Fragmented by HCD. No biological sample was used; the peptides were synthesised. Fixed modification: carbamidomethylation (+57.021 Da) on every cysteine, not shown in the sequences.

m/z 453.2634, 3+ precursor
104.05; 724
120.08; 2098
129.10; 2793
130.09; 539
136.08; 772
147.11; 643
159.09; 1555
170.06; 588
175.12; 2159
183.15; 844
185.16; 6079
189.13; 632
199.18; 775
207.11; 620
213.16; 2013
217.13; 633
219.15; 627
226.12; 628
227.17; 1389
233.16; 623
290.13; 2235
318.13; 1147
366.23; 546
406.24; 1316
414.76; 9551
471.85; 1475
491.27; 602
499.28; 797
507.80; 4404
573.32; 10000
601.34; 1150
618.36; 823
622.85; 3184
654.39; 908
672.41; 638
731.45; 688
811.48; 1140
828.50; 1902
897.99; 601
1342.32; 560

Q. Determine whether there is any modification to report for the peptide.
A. None.

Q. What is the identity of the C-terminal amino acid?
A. The residue is arginine (R).

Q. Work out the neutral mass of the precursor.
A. First m/z − 1.00728, then × 3: 1356.768 Da.

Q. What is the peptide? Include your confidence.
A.
* LVMWPLSSLRR: 0.99

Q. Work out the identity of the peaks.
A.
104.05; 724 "Imm-M"
120.08; 2098 "?"
129.10; 2793 "?"
130.09; 539 "?"
136.08; 772 "?"
147.11; 643 "?"
159.09; 1555 "Imm-W"
170.06; 588 "?"
175.12; 2159 "y1"
183.15; 844 "?"
185.16; 6079 "a2"
189.13; 632 "?"
199.18; 775 "?"
207.11; 620 "?"
213.16; 2013 "b2"
217.13; 633 "?"
219.15; 627 "?"
226.12; 628 "?"
227.17; 1389 "?"
233.16; 623 "?"
290.13; 2235 "internal MW-CO"
318.13; 1147 "internal MW"
366.23; 546 "y6++"
406.24; 1316 "y7-NH3++"
414.76; 9551 "y7++"
471.85; 1475 "?"
491.27; 602 "?"
499.28; 797 "y8-NH3++"
507.80; 4404 "y8++"
573.32; 10000 "y9++"
601.34; 1150 "y5-NH3"
618.36; 823 "y5"
622.85; 3184 "y10++"
654.39; 908 "?"
672.41; 638 "?"
731.45; 688 "y6"
811.48; 1140 "y7-NH3"
828.50; 1902 "y7"
897.99; 601 "?"
1342.32; 560 "?"

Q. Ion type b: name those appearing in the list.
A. b2.

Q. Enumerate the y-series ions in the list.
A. y1, y5, y6, y7, y8, y9 and y10.

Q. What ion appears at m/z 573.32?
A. m/z 573.32 is identified as y9++, representing the last 9 residues (MWPLSSLRR), charge 2+.

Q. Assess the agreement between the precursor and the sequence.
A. Calculation gives m/z 453.2639, hence an error of -1.2 ppm.